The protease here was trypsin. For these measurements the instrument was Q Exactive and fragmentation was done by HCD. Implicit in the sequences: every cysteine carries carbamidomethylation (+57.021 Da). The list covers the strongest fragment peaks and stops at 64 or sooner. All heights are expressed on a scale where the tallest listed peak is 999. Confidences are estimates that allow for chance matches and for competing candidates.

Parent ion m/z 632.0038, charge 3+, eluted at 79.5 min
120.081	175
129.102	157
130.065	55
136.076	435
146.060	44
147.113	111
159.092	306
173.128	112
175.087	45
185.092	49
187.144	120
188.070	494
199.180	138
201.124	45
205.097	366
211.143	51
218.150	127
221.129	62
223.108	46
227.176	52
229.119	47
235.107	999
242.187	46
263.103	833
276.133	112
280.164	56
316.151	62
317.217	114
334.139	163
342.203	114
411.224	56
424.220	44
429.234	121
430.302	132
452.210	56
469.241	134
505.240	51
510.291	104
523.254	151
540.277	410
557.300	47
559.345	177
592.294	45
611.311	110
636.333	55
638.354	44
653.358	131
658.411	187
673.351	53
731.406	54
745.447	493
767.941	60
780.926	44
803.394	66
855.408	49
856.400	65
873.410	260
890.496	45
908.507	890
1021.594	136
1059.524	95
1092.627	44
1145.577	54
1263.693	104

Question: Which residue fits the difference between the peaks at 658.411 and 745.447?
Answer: The interval measures 87.036 and matches serine (S), residue mass 87.032.

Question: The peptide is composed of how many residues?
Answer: 18 residues in total.

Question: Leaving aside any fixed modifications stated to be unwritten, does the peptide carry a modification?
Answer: No modification to report.

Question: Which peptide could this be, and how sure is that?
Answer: DFAPSLGNAIYSVELVAK
Match probability: 99%

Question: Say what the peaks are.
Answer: y1 +K at 147.113, y2 +A at 218.150, y3 +V at 317.217, y4 +L at 430.302, y5 +E at 559.345, y6 +V at 658.411, y7 +S at 745.447, y8 +Y at 908.507, y9 +I at 1021.594, y10 +A at 1092.627, y12 +GN at 1263.693, b2 +DF at 263.103, b3 +A at 334.139, b9 at 873.410, y1-H2O at 129.102, y2-NH3 at 201.124, y8-H2O at 890.496, a2 at 235.107, internal PS at 185.092, internal VE at 229.119, internal SVE at 316.151, internal VEL at 342.203, internal SVEL at 429.234, internal PSLGN at 469.241, internal PSLGNA at 540.277, imm(F) at 120.081, imm(Y) at 136.076